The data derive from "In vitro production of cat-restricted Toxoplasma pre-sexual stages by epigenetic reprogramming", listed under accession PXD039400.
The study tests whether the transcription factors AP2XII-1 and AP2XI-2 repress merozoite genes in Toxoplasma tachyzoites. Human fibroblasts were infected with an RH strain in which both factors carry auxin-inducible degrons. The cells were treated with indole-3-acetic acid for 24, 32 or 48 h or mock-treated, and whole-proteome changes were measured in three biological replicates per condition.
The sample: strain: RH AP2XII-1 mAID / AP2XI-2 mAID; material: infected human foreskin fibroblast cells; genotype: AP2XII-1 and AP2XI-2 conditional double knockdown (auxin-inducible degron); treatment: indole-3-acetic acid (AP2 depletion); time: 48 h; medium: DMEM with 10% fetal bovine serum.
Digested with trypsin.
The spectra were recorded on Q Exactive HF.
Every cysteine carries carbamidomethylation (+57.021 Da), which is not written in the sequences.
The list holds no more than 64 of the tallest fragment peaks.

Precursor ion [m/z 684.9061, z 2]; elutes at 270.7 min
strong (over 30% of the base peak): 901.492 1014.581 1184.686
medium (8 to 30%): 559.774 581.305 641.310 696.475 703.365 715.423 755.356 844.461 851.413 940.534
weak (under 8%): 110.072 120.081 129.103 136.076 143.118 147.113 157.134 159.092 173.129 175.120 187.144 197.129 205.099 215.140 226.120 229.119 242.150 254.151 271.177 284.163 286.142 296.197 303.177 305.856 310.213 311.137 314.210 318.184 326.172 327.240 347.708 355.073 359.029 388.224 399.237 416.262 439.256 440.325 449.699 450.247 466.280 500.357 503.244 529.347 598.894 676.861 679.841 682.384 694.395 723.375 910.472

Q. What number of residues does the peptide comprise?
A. 12 amino acid residues.

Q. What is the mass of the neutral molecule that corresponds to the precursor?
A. With 1.00728 as the proton mass, (m/z − 1.00728) × 2 = 1367.798 Da.

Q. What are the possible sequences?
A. LAGLLGEWILQR
Match confidence: near certain

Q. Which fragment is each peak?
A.
| m/z | ion |
|---|---|
| 157.13 | a2 |
| 159.09 | W immonium |
| 175.12 | y1 |
| 242.15 | b3 |
| 303.18 | y2 |
| 399.24 | y3-NH3 |
| 416.26 | y3 |
| 529.35 | y4 |
| 715.42 | y5 |
| 844.46 | y6 |
| 901.49 | y7 |
| 1014.58 | y8 |
| 1184.69 | y10 |